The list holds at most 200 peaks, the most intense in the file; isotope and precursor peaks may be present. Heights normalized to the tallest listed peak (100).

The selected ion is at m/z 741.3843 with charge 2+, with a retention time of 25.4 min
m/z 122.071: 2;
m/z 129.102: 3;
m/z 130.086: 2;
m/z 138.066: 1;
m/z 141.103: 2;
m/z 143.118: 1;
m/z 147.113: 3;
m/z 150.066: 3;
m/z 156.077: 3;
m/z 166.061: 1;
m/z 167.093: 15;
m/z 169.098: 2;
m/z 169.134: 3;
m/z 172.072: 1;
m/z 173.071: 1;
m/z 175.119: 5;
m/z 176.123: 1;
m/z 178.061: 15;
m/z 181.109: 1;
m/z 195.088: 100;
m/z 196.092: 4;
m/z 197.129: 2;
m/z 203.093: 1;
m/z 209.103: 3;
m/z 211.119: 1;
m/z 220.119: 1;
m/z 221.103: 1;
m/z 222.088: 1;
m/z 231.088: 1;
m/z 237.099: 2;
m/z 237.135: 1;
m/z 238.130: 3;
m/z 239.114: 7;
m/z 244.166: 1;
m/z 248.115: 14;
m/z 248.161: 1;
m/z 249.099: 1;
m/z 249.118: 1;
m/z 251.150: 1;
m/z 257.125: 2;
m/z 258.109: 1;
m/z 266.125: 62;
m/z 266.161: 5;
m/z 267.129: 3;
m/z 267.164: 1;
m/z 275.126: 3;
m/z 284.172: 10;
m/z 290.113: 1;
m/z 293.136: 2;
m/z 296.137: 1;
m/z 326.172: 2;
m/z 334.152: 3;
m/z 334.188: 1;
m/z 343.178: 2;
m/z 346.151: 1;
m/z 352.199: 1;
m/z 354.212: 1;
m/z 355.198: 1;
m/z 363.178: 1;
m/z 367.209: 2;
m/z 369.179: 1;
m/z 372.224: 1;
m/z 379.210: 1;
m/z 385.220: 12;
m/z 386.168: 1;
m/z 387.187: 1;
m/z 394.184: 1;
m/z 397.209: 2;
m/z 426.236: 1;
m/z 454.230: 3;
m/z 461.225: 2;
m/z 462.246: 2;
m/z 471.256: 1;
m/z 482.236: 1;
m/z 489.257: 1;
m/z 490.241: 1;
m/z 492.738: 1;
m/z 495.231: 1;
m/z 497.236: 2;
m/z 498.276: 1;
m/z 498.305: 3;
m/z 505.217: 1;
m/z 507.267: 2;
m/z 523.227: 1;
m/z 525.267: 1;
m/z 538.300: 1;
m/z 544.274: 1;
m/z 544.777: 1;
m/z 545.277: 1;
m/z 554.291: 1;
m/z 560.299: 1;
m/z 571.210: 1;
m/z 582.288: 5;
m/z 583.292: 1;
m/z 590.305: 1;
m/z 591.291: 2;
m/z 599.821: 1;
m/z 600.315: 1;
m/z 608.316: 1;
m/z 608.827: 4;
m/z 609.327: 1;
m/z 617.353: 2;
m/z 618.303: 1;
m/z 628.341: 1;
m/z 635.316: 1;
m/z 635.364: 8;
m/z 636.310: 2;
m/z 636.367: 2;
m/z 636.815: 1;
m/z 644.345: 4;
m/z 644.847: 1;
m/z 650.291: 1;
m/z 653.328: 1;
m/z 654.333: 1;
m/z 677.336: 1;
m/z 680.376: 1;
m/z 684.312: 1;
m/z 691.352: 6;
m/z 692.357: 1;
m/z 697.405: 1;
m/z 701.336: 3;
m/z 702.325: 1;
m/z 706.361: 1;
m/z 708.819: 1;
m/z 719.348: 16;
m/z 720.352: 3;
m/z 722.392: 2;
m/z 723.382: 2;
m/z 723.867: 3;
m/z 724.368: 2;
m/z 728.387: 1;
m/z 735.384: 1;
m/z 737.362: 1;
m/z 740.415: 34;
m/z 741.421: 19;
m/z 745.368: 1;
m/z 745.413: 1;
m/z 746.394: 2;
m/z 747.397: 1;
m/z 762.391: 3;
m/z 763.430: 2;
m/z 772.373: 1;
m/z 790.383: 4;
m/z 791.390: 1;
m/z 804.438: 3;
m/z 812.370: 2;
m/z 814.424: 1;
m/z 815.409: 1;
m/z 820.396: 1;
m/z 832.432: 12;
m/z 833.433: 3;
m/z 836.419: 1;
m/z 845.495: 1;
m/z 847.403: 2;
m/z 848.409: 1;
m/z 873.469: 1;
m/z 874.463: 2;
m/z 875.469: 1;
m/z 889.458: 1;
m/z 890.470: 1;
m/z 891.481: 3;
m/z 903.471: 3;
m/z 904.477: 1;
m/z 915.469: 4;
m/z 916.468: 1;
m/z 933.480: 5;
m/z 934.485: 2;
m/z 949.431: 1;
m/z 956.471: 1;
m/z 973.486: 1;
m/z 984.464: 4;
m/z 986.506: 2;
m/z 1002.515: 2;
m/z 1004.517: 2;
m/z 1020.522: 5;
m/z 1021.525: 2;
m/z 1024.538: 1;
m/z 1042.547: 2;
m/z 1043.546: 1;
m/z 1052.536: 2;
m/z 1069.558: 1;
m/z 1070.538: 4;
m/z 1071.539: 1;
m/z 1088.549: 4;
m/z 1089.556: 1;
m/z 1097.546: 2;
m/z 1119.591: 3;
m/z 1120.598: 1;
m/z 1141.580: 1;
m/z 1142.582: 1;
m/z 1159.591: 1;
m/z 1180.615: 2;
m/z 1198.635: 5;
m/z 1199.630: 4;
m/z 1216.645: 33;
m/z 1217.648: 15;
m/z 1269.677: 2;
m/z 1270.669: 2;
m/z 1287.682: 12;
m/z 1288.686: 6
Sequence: GHAPVEQQHITHK (0.99)
Monoisotopic mass: 1480.7535 Da; Backbone bonds with an ion: 11 of 12; Protein: VWFA and cache domain-containing protein 1 (CACHD1, Q5VU97); Taxon: Homo sapiens; Measured neutral mass: 1480.754 Da; Order taken from the database: G1-H2
Assigned peaks: y(1) at 147.113, y(2) at 284.172, y(3) at 385.220, y(4) at 498.305, y(5) at 635.364, y(6) at 763.430, y(7) at 891.481, y(8) at 1020.522, y(9) at 1119.591, y(9)^2 at 560.299, y(10) at 1216.645, y(10)^2 at 608.827, y(11) at 1287.682, y(11)^2 at 644.345, b(2) at 195.088, b(3) at 266.125, b(4) at 363.178, b(5) at 462.246, b(6) at 591.291, b(7) at 719.348, b(8) at 847.403, b(9) at 984.464, b(9)^2 at 492.738, b(10) at 1097.546, y(1)-18 at 129.102, y(1)-17 at 130.086, y(2)-18 at 266.161, y(3)-18 at 367.209, y(5)-18 at 617.353, y(6)-18 at 745.413, y(6)-17 at 746.394, y(7)-18 at 873.469, y(7)-17 at 874.463, y(8)-18 at 1002.515, y(10)-18 at 1198.635, y(10)-18^2 at 599.821, y(10)-17^2 at 600.315, y(11)-18 at 1269.677, b(3)-18 at 248.115, b(7)-18 at 701.336, b(7)-17 at 702.325, a(2) at 167.093, a(3) at 238.130, a(7) at 691.352, a(9) at 956.471, a(10) at 1069.558, internal AP-28 at 141.103, internal AP at 169.098, internal PV-28 at 169.134, internal HA-28 at 181.109, internal PV at 197.129, internal HA at 209.103, internal TH-28 at 211.119, internal TH-18 at 221.103, internal TH at 239.114, internal HI at 251.150, internal QQ at 257.125, internal EQ at 258.109, internal PVE at 326.172, internal HIT-18 at 334.188, internal HIT at 352.199, internal QHI at 379.210, internal EQQ at 386.168, internal QQH at 394.184, internal APVE at 397.209, internal PVEQ at 454.230, internal HITH at 489.257, internal QQHI at 507.267, internal EQQH at 523.227, internal PVEQQ at 582.288, b(2) M+1 at 196.092, b(3)-18 M+1 at 249.118, b(3) M+1 at 267.129, y(2)-18 M+1 at 267.164, internal PVEQQ M+1 at 583.292, y(10)^2 M+1 at 609.327, y(5) M+1 at 636.367, y(11)^2 M+1 at 644.847, a(7) M+1 at 692.357, b(7) M+1 at 720.352, y(6)-17 M+1 at 747.397, b(8) M+1 at 848.409, y(7)-17 M+1 at 875.469, y(8) M+1 at 1021.525, y(9) M+1 at 1120.598, y(10)-18 M+1 at 1199.630, y(10) M+1 at 1217.648, y(11)-18 M+1 at 1270.669, y(11) M+1 at 1288.686

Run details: Origin (species): Homo sapiens. Experimental condition: clinical group: histologically normal; time: fetal; material: brain; extract: basic reversed-phase peptide fractionation; method: basic reversed-phase fractionation, LTQ Orbitrap Elite; fraction: 09. The digesting enzyme was trypsin. Spectra were acquired by HCD fragmentation.